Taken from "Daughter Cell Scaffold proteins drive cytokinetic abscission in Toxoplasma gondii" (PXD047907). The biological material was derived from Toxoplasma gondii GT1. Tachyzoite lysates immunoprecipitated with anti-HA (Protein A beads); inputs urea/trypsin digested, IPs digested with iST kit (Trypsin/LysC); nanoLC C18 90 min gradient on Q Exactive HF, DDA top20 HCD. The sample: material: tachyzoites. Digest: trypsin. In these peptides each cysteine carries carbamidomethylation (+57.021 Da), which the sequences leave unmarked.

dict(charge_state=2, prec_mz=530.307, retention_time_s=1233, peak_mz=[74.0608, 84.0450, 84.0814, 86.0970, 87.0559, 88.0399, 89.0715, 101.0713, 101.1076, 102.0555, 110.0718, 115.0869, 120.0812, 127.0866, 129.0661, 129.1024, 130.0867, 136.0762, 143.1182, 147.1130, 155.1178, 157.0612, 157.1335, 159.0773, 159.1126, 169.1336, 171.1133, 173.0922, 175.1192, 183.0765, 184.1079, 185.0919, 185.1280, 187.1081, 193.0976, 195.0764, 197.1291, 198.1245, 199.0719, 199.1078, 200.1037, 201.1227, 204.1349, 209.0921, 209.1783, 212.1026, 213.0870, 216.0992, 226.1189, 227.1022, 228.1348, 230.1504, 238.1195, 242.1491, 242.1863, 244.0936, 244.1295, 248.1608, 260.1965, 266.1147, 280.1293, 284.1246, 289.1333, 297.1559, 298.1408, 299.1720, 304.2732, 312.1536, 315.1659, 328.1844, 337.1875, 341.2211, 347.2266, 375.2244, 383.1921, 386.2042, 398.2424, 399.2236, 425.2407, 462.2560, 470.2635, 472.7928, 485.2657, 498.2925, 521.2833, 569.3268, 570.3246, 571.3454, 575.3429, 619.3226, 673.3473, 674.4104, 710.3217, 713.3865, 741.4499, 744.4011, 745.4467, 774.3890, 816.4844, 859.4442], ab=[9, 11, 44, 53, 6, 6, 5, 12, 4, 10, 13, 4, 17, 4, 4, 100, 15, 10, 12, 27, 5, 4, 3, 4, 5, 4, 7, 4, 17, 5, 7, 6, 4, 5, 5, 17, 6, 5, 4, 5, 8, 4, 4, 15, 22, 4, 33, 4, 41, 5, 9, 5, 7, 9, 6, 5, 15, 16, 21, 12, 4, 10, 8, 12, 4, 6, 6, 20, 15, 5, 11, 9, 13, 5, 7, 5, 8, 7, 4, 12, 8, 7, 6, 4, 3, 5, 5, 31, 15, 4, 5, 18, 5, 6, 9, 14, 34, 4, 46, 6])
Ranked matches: {"DKAAVIDVTK": "99%"}
Theoretical neutral mass: 1058.5972 Da
Backbone bonds with an ion: 9 of 9
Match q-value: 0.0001
Protein: Ribosomal protein RPL27A (TGGT1_310490, A0A125YTM1)
Location: 95-104
Species: Toxoplasma gondii
Order not shown by the fragments: none
Fragment annotation: 74.0608 = immonium T, 84.0814 = immonium K-NH3, 86.0970 = immonium L/I, 88.0399 = a1, 101.1076 = immonium K, 129.1024 = y1-H2O, 130.0867 = y1-NH3, 147.1130 = y1, 226.1189 = b2-H2O, 227.1022 = b2-NH3, 230.1504 = y2-H2O, 242.1491 = int AAV, 244.1295 = b2, 248.1608 = y2, 297.1559 = b3-H2O, 298.1408 = b3-NH3, 315.1659 = b3, 328.1844 = int VID, 347.2266 = y3, 386.2042 = b4, 399.2236 = int AVID, 462.2560 = y4, 472.7928 = y9²⁺, 575.3429 = y5, 674.4104 = y6, 713.3865 = b7, 745.4467 = y7, 816.4844 = y8